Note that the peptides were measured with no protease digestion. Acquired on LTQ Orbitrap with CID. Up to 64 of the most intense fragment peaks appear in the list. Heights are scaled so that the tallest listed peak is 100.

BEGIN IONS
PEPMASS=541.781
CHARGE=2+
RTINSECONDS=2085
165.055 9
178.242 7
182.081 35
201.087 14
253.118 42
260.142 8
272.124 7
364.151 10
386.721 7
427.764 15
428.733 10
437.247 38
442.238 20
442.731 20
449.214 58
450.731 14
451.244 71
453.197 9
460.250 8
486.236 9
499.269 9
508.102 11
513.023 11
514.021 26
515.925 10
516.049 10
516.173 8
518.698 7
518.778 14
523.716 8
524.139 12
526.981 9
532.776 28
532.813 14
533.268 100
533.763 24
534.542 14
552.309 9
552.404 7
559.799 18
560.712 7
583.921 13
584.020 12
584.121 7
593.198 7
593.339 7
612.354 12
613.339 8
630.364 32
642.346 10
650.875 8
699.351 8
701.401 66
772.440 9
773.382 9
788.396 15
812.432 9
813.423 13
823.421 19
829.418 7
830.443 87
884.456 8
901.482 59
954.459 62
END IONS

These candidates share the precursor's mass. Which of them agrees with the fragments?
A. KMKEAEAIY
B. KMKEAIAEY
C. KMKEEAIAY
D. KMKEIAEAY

Final answer: D, KMKEIAEAY. Matched b and y fragment ions: 7 for A, 9 for B, 9 for C and 11 for D.

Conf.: almost certain
What each peak is: y1 at 182.08 | y2 at 253.12 | y4 at 453.20 | y7 at 823.42 | y8 at 954.46 | b2 at 260.14 | b5 at 630.36 | b6 at 701.40 | b7 at 830.44 | b8 at 901.48 | b8^2+ at 451.24 | y3-18 at 364.15 | b4-18 at 499.27 | b5-18 at 612.35 | b5-17 at 613.34 | b7-18 at 812.43 | b7-17 at 813.42 | b8-17 at 884.46 | b8-18^2+ at 442.24 | b8-17^2+ at 442.73 | prec-18^2+ at 532.78 | prec-17^2+ at 533.27 | int(AE) at 201.09 | int(AEA) at 272.12